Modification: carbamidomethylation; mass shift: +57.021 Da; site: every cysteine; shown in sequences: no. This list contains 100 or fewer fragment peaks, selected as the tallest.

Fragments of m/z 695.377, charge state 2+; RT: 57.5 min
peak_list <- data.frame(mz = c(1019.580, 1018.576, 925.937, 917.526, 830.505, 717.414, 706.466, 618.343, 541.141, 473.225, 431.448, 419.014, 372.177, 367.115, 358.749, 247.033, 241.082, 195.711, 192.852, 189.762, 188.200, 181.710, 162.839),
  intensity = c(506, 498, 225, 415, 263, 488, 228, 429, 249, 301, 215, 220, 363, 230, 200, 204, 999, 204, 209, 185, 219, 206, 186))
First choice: (+42.01)-SEITSLVTAEAVK
Match confidence: 90%
Calculated mass: 1388.7399 Da
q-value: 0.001
Order not fixed by the main ion series: S1-I3, T8-K13
Peak labels: b2-H2O (241.082), b3 (372.177), b4 (473.225), y6 (618.343), y7 (717.414), y8 (830.505), y9 (917.526), y10 (1018.576), y10+i (1019.580)

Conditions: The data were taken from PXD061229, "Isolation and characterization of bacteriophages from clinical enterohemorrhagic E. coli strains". The sample: organism: Escherichia phage; strain: phi315; material: CsCl-purified phage particles; shiga toxin gene: absent. The enzyme used for digestion was trypsin. For these measurements the instrument was Orbitrap Fusion Lumos and fragmentation was done by HCD.